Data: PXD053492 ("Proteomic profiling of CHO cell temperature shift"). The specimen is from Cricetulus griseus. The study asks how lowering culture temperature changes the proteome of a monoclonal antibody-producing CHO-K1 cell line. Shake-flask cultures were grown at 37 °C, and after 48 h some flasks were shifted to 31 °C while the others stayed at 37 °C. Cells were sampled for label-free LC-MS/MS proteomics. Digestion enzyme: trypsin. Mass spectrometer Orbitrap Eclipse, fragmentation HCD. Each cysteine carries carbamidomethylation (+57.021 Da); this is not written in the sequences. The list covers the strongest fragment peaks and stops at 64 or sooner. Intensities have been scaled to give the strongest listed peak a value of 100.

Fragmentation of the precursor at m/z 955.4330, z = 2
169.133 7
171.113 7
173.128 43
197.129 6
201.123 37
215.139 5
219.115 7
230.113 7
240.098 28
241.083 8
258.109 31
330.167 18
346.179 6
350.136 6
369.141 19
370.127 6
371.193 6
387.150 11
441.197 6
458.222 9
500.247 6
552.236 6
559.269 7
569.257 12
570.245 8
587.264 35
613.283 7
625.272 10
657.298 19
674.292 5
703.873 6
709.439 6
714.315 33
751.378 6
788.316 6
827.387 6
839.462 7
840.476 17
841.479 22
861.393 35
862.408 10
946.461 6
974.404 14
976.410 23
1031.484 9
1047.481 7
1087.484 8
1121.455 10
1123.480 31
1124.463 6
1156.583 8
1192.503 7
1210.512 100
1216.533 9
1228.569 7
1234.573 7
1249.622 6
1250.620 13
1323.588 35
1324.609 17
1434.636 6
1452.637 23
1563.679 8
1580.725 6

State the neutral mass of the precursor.
A neutral mass of 1908.851 Da follows from (m/z − 1.00728) × 2.

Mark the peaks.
{"y6": 657.30, "y7 +G": 714.32, "y8 +F": 861.39, "y9 +D": 976.41, "y10 +F": 1123.48, "y11 +S": 1210.51, "y12 +I": 1323.59, "y13 +E": 1452.64, "b2 +SL": 201.12, "b3 +E": 330.17, "b4 +Q": 458.22, "b5 +E": 587.26, "y11-H2O": 1192.50, "y13-H2O": 1434.64, "y14-NH3": 1563.68, "b4-NH3": 441.20, "b5-H2O": 569.26, "b5-NH3": 570.25, "a2": 173.13, "a5": 559.27, "int(EQ-CO)": 230.11, "int(EQ-H2O)": 240.10, "int(EQ)": 258.11, "int(SFD)": 350.14, "int(EQE-H2O)": 369.14, "int(LEQ)": 371.19, "int(EQE)": 387.15}

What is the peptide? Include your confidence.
{"SLEQEISFDFGPHGEFA": "confident, 99%"}